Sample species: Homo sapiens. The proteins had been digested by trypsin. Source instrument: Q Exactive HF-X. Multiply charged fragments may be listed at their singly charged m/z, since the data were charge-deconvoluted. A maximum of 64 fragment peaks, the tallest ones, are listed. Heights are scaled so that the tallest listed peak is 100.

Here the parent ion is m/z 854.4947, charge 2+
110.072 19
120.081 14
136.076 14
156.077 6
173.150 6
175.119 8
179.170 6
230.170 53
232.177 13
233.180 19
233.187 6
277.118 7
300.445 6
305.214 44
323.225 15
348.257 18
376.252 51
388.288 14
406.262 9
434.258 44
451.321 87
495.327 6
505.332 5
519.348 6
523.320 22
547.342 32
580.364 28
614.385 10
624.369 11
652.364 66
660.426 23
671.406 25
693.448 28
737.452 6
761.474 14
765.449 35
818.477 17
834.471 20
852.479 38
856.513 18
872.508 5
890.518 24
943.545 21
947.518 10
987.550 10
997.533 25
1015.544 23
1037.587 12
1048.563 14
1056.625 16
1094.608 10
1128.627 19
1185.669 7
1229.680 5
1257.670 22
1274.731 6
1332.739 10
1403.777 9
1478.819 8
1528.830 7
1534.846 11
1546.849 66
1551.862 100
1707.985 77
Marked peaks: 120.081 imm(F), 136.076 imm(Y), 277.118 internal-FE, 305.214 tag ion, 348.257 a1, 376.252 b1, 451.321 y1, 495.327 a2, 523.320 b2, 580.364 y2, 624.369 a3, 652.364 b3, 693.448 y3, 737.452 a4, 765.449 b4, 834.471 b5-H2O, 852.479 b5, 856.513 y4, 943.545 y5, 987.550 a6, 997.533 b6-H2O, 1015.544 b6, 1056.625 y6, 1128.627 b7, 1185.669 y7, 1229.680 a8, 1257.670 b8, 1332.739 y8, 1707.985 prec
Assignment: (+304.21)-AFELSYLEK(+304.21)
Chance of being right: 99%
Monoisotopic mass: 1706.9740 Da | Error: +0.5 ppm | Cleavages seen: 8 of 8 | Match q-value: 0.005 | Protein: FH1/FH2 domain-containing protein 3 (FHOD3, Q2V2M9) | Neutral mass: 1706.975 Da